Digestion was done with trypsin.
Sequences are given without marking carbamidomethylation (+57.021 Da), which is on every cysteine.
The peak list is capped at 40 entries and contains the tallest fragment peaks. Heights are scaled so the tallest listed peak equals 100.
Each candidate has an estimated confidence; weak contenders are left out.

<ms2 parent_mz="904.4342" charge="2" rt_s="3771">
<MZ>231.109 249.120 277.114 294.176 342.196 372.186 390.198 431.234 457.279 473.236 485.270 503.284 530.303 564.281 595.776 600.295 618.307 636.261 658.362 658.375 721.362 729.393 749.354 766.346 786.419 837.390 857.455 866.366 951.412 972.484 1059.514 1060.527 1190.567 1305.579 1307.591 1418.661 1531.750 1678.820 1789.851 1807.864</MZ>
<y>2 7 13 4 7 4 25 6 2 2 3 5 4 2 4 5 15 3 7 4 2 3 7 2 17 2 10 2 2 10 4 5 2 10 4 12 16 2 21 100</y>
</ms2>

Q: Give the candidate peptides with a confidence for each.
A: EFLLDMSDAGAQVHFK
Match confidence: almost certain, 99%

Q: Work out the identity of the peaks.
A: 249.120 (a2), 277.114 (b2), 294.176 (y2), 372.186 (b3-H2O), 390.198 (b3), 431.234 (y3), 473.236 (int. LLDM), 485.270 (b4-H2O), 503.284 (b4), 530.303 (y4), 595.776 (y11++), 600.295 (b5-H2O), 618.307 (b5), 658.362 (y5), 729.393 (y6), 749.354 (b6), 786.419 (y7), 857.455 (y8), 951.412 (b8), 972.484 (y9), 1059.514 (y10), 1190.567 (y11), 1305.579 (y12), 1418.661 (y13), 1531.750 (y14), 1678.820 (y15), 1807.864 (precursor)

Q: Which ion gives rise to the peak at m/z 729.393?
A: mz=729.393; ion=y6; description=the last 6 residues (AQVHFK), charge 1+

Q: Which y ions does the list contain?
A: y2, y3, y4, y5, y6, y7, y8, y9, y10, y11, y12, y13, y14 and y15.

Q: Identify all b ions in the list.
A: b2, b3, b4, b5, b6 and b8.

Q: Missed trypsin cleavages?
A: None present.